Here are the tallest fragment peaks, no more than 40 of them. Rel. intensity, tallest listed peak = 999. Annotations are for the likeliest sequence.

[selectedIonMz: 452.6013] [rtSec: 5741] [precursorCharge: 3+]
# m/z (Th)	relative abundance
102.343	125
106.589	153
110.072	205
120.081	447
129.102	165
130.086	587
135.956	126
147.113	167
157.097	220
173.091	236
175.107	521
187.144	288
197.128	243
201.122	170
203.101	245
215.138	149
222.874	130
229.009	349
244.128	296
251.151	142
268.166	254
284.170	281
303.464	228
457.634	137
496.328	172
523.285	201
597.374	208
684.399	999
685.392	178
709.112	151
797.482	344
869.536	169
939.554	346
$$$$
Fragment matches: 147.113 y1 | 284.170 y2 | 496.328 y4 | 597.374 y5 | 684.399 y6 | 797.482 y7 | 939.554 y9 | 203.101 b2 | 129.102 y1-H2O | 130.086 y1-NH3 | 175.107 a2 | 173.091 internal-TA | 187.144 internal-TL-CO | 197.128 internal-TL-H2O | 201.122 internal-IS | 215.138 internal-TL | 244.128 internal-TAA | 251.151 internal-LH | 110.072 imm(H)
Likeliest peptide: TTLTAAISTVLHK
Confidence: 99%
Mods: none
Formula: C60H106N16O19
Theoretical neutral mass: 1354.7820 Da
Precursor error: +0.0 ppm
Share of listed intensity explained: 67%
Backbone bonds with an ion: 8 of 12
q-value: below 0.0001
Taxon: Bacillus atrophaeus
Order not shown by the fragments: L3-T4, V10-L11

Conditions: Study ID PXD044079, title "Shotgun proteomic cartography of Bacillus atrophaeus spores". Source species: Bacillus atrophaeus ATCC 9372. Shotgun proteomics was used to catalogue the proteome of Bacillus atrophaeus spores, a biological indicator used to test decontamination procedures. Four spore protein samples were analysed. The sample: strain: ATCC 9372; material: spores; extract: SDS-PAGE single band, trypsin digest. Digestion enzyme: trypsin. Acquired on Q Exactive HF.